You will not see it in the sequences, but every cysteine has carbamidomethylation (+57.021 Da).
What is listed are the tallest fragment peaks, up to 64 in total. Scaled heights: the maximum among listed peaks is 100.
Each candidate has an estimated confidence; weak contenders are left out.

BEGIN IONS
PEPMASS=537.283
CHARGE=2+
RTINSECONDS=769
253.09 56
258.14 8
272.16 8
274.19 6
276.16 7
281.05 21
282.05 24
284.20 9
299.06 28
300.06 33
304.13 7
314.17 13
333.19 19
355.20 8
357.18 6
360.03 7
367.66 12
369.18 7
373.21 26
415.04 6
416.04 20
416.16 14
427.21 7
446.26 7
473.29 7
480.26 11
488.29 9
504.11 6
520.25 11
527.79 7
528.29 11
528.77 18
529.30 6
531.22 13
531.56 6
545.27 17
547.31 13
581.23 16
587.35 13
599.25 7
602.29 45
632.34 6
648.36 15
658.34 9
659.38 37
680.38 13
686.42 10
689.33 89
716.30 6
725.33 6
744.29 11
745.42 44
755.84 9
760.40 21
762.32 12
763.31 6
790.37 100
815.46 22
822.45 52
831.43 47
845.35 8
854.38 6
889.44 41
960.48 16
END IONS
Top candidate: LAVTSGPDTGR
Estimated confidence: 0.99
PTMs: none | Elemental formula: C44H76N14O17 | Calculated monoisotopic mass: 1072.5513 Da | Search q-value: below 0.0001 | Neutral mass: 1072.551 Da
Ion assignments: 790.37 [y8] | 689.33 [y7] | 602.29 [y6] | 889.44 [y9] | 333.19 [y3] | 528.77 [precursor-NH3++] | 545.27 [y5] | 960.48 [y10] | 284.20 [b3] | 272.16 [int(AVT)] | 529.30 [b6]
Probable co-eluting peptide: EKEVVEAIR, charge 2, m/z 536.80; its peaks: 258.14 [b2] | 488.29 [y4] | 587.35 [y5] | 686.42 [y6] | 815.46 [y7]

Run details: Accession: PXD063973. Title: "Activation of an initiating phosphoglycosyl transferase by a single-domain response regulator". Biological source: Myxococcus xanthus DK 1622. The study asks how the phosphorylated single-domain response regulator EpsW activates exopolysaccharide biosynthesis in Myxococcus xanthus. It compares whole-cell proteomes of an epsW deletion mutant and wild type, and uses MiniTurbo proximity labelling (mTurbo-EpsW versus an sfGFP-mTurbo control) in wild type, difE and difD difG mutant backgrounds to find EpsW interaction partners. For digestion, trypsin was used. Spectra were acquired by HCD fragmentation; the instrument was Orbitrap Exploris 480.